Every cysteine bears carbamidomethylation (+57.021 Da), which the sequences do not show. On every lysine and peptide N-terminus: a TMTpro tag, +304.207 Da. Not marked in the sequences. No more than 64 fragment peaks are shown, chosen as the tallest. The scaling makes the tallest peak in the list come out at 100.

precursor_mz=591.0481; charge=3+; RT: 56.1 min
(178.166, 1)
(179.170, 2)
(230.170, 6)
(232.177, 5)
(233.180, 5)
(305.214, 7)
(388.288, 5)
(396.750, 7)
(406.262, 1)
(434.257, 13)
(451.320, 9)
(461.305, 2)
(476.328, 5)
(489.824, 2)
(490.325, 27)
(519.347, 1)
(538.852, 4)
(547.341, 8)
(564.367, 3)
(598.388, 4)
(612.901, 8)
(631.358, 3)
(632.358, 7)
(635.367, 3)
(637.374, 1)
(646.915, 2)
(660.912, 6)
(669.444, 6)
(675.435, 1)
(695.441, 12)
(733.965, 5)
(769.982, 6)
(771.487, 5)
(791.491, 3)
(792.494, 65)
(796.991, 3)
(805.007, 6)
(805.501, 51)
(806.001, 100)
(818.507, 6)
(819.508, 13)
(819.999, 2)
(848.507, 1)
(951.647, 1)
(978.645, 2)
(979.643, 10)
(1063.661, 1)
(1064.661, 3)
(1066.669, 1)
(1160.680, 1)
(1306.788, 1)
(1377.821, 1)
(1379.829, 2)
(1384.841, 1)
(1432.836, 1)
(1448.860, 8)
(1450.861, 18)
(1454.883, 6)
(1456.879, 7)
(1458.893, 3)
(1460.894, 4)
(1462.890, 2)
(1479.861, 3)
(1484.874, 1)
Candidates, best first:
- EIKPPFK, probability 99%
Mods: only the fixed ones
Mass error: -0.0 ppm
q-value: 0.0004
Order taken from the database: none
Assigned peaks:
(178.166, 1) <unassigned>
(179.170, 2) <unassigned>
(230.170, 6) <unassigned>
(232.177, 5) <unassigned>
(233.180, 5) <unassigned>
(305.214, 7) <intact tag>
(388.288, 5) <unassigned>
(396.750, 7) <y4++>
(406.262, 1) <a1>
(434.257, 13) <b1>
(451.320, 9) <y1>
(461.305, 2) <unassigned>
(476.328, 5) <unassigned>
(489.824, 2) <unassigned>
(490.325, 27) <b3++>
(519.347, 1) <a2>
(538.852, 4) <b4++>
(547.341, 8) <b2>
(564.367, 3) <unassigned>
(598.388, 4) <y2>
(612.901, 8) <y5++>
(631.358, 3) <unassigned>
(632.358, 7) <unassigned>
(635.367, 3) <unassigned>
(637.374, 1) <unassigned>
(646.915, 2) <unassigned>
(660.912, 6) <b6++>
(669.444, 6) <y6++>
(675.435, 1) <unassigned>
(695.441, 12) <y3>
(733.965, 5) <unassigned>
(769.982, 6) <unassigned>
(771.487, 5) <unassigned>
(791.491, 3) <unassigned>
(792.494, 65) <y4>
(796.991, 3) <unassigned>
(805.007, 6) <unassigned>
(805.501, 51) <unassigned>
(806.001, 100) <unassigned>
(818.507, 6) <unassigned>
(819.508, 13) <unassigned>
(819.999, 2) <unassigned>
(848.507, 1) <unassigned>
(951.647, 1) <a3>
(978.645, 2) <unassigned>
(979.643, 10) <b3>
(1063.661, 1) <unassigned>
(1064.661, 3) <unassigned>
(1066.669, 1) <unassigned>
(1160.680, 1) <unassigned>
(1306.788, 1) <unassigned>
(1377.821, 1) <unassigned>
(1379.829, 2) <unassigned>
(1384.841, 1) <unassigned>
(1432.836, 1) <unassigned>
(1448.860, 8) <unassigned>
(1450.861, 18) <unassigned>
(1454.883, 6) <unassigned>
(1456.879, 7) <unassigned>
(1458.893, 3) <unassigned>
(1460.894, 4) <unassigned>
(1462.890, 2) <unassigned>
(1479.861, 3) <unassigned>
(1484.874, 1) <unassigned>

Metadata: Sample species: Mus musculus. Digestion was done with trypsin. Dissociation method: HCD.